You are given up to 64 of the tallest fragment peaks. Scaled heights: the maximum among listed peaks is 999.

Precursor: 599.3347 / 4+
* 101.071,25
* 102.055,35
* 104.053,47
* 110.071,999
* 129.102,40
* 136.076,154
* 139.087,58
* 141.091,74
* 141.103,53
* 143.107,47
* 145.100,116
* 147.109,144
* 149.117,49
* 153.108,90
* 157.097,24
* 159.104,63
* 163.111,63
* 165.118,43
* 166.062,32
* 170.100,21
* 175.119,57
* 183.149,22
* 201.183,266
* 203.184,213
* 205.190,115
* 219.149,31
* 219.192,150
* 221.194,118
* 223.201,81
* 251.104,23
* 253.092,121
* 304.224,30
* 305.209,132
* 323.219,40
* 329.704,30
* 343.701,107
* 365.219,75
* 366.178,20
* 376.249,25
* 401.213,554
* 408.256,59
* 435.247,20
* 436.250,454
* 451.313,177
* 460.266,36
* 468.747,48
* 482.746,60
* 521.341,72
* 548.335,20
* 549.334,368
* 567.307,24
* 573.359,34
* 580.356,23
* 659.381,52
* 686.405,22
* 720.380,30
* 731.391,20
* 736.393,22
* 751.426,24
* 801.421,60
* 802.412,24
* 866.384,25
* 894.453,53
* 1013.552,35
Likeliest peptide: (itraq8)-MLHDYIGDK(itraq8)DFK(itraq8)
Chance of being right: 0.99
PTMs: an iTRAQ 8-plex tag on the N-terminus, an iTRAQ 8-plex tag on K9 and an iTRAQ 8-plex tag on K12
Precursor error: -3.5 ppm
Explained intensity: 57%
Cleavages seen: 8 of 11
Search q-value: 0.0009
Residues whose order the peaks leave open: G7-D8, K9-F11
Annotated peaks: imm M = 104.053; imm H = 110.071; imm Y = 136.076; int. HD = 253.092; cleaved tag = 305.209; b3++ = 343.701; int. LHD = 366.178; b4++ = 401.213; a1 = 408.256; b1 = 436.250; y1 = 451.313; b5++ = 482.746; a2 = 521.341; int. DK(itraq8) = 548.335; b2 = 549.334; y4++ = 573.359; y6++ = 659.381; int. GDK(itraq8)D = 720.380; b4 = 801.421

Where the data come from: Sample organism: Capra hircus. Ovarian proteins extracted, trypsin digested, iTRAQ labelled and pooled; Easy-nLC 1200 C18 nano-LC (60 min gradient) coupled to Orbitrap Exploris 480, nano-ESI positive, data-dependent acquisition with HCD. Sample details: strain: Anhui white goat; material: ovary; itraq mix: prepubertal and pubertal ovaries. The protein sample was treated with trypsin for digestion.